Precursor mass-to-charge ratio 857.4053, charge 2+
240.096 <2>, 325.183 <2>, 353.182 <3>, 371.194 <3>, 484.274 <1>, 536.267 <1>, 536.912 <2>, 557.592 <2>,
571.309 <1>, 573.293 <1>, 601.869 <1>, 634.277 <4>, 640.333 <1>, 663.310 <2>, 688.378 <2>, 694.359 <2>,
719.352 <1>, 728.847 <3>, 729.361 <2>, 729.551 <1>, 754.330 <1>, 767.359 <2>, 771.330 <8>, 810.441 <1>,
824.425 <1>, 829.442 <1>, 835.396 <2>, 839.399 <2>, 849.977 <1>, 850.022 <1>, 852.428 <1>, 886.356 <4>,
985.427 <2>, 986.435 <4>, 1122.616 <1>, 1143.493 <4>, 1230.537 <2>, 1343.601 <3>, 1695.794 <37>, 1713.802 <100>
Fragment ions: 634.28 -> y6, 771.33 -> y7 +H, 886.36 -> y8 +D, 985.43 -> y9 +V, 1143.49 -> y11 +SA, 1230.54 -> y12 +S, 1343.60 -> y13 +L, 728.85 -> y14^2 +L, 371.19 -> b3 +[Carbamidomethyl]-EAL, 484.27 -> b4 +L, 571.31 -> b5 +S, 729.36 -> b7 +SA, 663.31 -> y13-18^2, 240.10 -> b2-18, 353.18 -> b3-18, 640.33 -> b6-18, 810.44 -> b8-18, 1713.80 -> parent
Peptide candidates:
* [Carbamidomethyl]-EALLSSAVDHGSDEAR - possible
* E[Carbamidomethyl]ALLSSAVDHGSDEAR - unlikely
The peaks do not settle the modification site.
Neutral mass: 1712.796 Da

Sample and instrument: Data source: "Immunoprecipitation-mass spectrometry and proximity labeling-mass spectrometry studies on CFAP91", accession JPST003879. Sampled organism(s): Mus musculus. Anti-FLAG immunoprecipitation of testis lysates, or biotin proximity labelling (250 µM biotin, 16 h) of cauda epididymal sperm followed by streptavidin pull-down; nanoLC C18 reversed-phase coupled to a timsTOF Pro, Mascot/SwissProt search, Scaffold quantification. Conditions of this sample: method: nanoLC-MS/MS, timsTOF Pro. Protease: trypsin.